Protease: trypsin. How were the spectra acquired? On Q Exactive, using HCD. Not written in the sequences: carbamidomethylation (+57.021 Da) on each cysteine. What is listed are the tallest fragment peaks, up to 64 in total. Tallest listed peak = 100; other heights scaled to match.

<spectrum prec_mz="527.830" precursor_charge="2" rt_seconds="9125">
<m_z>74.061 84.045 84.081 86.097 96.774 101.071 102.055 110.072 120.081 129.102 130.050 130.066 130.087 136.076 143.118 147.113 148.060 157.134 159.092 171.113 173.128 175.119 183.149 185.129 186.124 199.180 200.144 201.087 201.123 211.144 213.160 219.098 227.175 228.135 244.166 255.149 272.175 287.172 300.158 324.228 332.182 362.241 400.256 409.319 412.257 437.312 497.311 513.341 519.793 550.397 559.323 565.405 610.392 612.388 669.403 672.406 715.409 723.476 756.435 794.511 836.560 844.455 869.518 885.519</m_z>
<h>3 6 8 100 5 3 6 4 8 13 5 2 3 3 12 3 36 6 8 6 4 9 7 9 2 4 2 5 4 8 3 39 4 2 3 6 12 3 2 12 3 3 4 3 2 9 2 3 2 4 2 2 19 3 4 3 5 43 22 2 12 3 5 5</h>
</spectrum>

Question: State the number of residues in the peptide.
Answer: It has 10 residues.

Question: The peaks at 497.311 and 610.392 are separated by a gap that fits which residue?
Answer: It works out to 113.081, which fits leucine or isoleucine (L/I) (residue mass 113.084).

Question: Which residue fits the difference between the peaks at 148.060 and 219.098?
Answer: gap=71.038; residue=alanine (A); residue mass=71.037

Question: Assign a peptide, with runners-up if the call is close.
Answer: TGKPLLIIAE (confidence 0.99)

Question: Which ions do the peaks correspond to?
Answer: {"Imm-L/I": 86.097, "b7": 723.476, "y2": 219.098, "y1": 148.060, "b6": 610.392, "b8": 836.560, "int PLL": 324.228, "int IA": 185.129, "int PLLI": 437.312, "Imm-K-NH3": 84.081, "int PL": 211.144, "int PL-CO": 183.149, "Imm-E": 102.055, "Imm-E-H2O": 84.045, "int IA-CO": 157.134, "y2-H2O": 201.087, "y1-H2O": 130.050, "int LL-CO": 199.180, "int LL": 227.175, "int PLLII": 550.397, "b7 2+": 362.241, "y3": 332.182, "a1": 74.061, "b3": 287.172, "b5": 497.311, "int GK": 186.124}

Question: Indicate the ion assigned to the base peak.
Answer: m/z 86.097: Imm-L/I, the immonium ion of leucine or isoleucine.

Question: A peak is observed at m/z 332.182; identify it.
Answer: Peak m/z 332.182 -> y3: the last 3 residues (IAE), charge 1+.

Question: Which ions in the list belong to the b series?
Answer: b3, b5, b6, b7 and b8.

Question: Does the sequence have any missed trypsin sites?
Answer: Zero missed sites.